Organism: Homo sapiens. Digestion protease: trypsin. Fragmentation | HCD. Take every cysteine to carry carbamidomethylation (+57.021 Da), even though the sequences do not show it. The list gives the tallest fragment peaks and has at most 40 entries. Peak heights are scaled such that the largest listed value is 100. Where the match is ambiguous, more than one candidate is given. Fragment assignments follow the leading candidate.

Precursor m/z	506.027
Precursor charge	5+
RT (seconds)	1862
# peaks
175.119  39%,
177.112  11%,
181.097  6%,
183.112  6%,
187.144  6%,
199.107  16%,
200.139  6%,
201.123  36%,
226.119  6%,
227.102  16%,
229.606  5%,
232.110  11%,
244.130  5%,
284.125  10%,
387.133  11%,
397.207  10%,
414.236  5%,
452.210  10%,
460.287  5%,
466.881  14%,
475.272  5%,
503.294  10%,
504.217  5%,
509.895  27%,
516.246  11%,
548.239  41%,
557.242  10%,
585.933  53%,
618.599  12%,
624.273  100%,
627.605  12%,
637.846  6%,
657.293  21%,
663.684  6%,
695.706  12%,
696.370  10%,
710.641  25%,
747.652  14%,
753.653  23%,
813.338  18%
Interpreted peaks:
175.12	y1
199.11	internal PE-CO
227.10	internal PE
284.13	internal GPE
387.13	internal PEC
397.21	b4
466.88	y9 3+
509.90	y10 3+
548.24	y11 3+
557.24	b5
585.93	y12 3+
624.27	y13 3+
657.29	y14 3+
710.64	y15 3+
753.65	y16 3+
813.34	y11-NH3 2+
Leading candidate: IGPECVDIDECRYRYCQHR
Match confidence: confident
Elemental formula: C104H160N34O34S3
Monoisotopic mass: 2525.0998 Da
Intensity explained: 66%
Bond coverage: 9 of 18
Protein match: EGF-containing fibulin-like extracellular matrix protein 2 (EFEMP2, O95967)
Location: 158-176
Species: Homo sapiens
Residues the ladder does not order: I1-P3, C11-H18